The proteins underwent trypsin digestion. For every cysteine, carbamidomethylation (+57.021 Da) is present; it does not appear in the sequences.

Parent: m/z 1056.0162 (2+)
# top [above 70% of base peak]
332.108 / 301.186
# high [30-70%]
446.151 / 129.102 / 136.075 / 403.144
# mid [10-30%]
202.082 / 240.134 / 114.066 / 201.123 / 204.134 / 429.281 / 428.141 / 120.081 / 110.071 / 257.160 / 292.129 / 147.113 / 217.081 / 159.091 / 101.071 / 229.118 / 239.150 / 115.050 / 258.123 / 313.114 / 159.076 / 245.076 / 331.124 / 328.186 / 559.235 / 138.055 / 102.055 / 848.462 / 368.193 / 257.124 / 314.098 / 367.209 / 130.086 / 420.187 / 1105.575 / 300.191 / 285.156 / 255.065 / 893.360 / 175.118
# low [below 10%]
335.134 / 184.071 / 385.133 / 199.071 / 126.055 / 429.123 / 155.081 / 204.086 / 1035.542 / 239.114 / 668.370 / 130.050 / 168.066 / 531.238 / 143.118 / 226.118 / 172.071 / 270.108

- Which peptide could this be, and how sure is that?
  (carb)-ASEDIYNGLAWYQQKPGK (fairly high, 85%)

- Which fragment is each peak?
  332.108 = internal SED | 301.186 = y3 | 446.151 = b4 | 129.102 = y1-H2O | 136.075 = immonium Y | 202.082 = b2 | 204.134 = y2 | 429.281 = y4 | 428.141 = b4-H2O | 147.113 = y1 | 159.091 = immonium W | 101.071 = immonium Q | 115.050 = b1 | 313.114 = b3-H2O | 331.124 = b3 | 559.235 = b5 | 102.055 = immonium E | 848.462 = y7 | 314.098 = internal SED-H2O | 130.086 = y1-NH3 | 420.187 = internal YQQ | 1105.575 = y9 | 285.156 = internal NGL | 893.360 = b8 | 335.134 = internal YNG | 184.071 = b2-H2O | 668.370 = y6-NH3 | 531.238 = a5

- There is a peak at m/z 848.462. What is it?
  The peak at m/z 848.462 is y7: the last 7 residues (YQQKPGK), charge 1+.

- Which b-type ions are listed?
  b1, b2, b3, b4, b5 and b8.

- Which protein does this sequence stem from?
  RCG53362 (rCG_53362, A6KMZ5), residues 45 to 62 (shared; other genes: 2).